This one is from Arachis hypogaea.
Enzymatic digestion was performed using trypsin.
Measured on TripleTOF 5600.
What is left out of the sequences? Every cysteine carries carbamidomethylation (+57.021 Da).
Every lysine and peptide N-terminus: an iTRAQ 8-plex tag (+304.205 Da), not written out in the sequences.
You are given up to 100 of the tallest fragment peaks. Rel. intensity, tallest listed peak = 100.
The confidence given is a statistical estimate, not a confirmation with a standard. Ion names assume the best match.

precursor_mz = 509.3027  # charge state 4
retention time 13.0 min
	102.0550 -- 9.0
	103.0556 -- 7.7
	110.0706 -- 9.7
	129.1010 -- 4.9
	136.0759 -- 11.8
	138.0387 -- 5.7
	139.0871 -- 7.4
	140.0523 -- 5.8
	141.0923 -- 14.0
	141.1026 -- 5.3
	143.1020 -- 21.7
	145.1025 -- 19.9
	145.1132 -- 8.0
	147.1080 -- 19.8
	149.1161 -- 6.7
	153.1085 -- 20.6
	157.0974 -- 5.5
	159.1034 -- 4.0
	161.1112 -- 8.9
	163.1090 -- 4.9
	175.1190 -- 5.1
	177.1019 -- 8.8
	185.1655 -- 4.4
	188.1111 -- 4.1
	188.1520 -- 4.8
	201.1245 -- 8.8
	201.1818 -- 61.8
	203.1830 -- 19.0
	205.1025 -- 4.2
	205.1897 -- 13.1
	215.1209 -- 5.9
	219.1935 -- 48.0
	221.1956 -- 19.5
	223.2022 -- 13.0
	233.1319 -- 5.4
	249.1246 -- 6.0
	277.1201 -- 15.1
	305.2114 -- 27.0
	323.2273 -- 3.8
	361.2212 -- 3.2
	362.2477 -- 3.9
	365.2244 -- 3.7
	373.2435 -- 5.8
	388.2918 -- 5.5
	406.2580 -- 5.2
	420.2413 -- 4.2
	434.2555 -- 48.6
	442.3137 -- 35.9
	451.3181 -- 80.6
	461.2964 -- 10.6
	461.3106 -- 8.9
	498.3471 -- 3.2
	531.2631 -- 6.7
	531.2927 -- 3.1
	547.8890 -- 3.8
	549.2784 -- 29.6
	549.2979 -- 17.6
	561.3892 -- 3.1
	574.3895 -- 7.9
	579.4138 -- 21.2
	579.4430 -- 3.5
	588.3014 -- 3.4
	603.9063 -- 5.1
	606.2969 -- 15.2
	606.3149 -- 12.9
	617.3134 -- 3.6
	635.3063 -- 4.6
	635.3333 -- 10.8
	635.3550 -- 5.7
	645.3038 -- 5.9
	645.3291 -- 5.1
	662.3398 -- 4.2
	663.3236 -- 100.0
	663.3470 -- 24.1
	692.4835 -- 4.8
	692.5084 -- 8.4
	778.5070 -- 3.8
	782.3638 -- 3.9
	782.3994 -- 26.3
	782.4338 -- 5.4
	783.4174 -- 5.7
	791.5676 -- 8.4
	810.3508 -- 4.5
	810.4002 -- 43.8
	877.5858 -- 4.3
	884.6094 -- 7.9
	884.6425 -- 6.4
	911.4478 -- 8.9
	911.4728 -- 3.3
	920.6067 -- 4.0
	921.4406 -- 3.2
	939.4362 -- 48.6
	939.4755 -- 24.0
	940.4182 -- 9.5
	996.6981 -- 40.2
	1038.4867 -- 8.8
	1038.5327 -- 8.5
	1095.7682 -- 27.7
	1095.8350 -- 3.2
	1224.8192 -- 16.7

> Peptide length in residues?
Its length is 10 residues.

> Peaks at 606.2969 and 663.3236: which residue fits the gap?
Measured gap 57.0267 versus residue mass 57.0215: a match to glycine (G).

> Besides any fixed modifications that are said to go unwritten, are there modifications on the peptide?
None.

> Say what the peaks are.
[(451.3181, "y1"), (442.3137, "y2^2+"), (996.6981, "y3"), (1095.7682, "y4"), (1224.8192, "y5"), (434.2555, "b1"), (549.2784, "b2"), (606.2969, "b3"), (663.3236, "b4"), (810.4002, "b5"), (939.4362, "b6"), (1038.4867, "b7"), (603.9063, "y5-H2O^2+"), (531.2631, "b2-H2O"), (588.3014, "b3-H2O"), (645.3038, "b4-H2O"), (921.4406, "b6-H2O"), (406.2580, "a1"), (635.3333, "a4"), (782.3994, "a5"), (102.0550, "imm E"), (305.2114, "cleaved tag")]

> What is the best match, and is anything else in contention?
#1 EDGGFEVIKK (99%)

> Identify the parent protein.
Glutamine synthetase (Ahy_A04g021317, A0A445DJX1), residues 319 to 328 (other genes whose proteins hold it: 1).

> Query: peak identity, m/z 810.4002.
Peak at m/z 810.4002, assigned b5: the first 5 residues (EDGGF), charge 1+.

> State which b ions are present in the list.
b1, b2, b3, b4, b5, b6 and b7.

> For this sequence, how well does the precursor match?
The calculated value is m/z 509.3054, and the resulting error is -5.3 ppm.